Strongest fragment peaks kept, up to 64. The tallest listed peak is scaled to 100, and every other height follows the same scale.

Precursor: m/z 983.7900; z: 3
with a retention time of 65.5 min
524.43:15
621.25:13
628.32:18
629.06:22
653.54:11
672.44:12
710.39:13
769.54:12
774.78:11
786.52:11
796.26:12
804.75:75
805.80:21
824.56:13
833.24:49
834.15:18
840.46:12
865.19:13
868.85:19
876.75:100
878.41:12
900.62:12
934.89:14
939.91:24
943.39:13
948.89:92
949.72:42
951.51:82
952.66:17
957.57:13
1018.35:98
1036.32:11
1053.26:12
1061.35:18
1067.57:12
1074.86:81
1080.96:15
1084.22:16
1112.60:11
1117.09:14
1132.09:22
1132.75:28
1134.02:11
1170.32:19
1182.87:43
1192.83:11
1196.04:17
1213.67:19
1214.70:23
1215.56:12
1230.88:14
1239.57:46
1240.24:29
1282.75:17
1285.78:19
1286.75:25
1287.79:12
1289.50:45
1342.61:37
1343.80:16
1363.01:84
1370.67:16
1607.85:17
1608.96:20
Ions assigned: [(524.43, "y(4)"), (653.54, "y(5)"), (1282.75, "y(11)"), (1607.85, "y(14)"), (804.75, "y(14)^2+"), (824.56, "b(9)"), (1067.57, "b(11)"), (934.89, "b(19)^2+"), (1213.67, "b(24)^2+"), (868.85, "b(18)-18^2+"), (1342.61, "b(14) or y(25)^2+"), (1608.96, "y(14) M+1")]
Best candidate: AGHVTSVGDE[Carbamidomethyl]GGFAPDLSNDEALEFVMK
Reliability: long shot
Could also be: AGHVTSVGDEGGFAPD[Carbamidomethyl]LSNDEALEFVMK - long shot; AGHVTSVGD[Carbamidomethyl]EGGFAPDLSNDEALEFVMK - long shot

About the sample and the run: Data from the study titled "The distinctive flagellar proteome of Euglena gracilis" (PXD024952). Sample species: Euglena gracilis. Sample details: strain: Z1; medium: Hutner's medium; material: flagellar fraction. Digestion protease: trypsin. Tandem mass spectra were obtained on LTQ Orbitrap Velos by means of CID fragmentation. Low-resolution MS/MS; allow 0.5 m/z on fragment masses.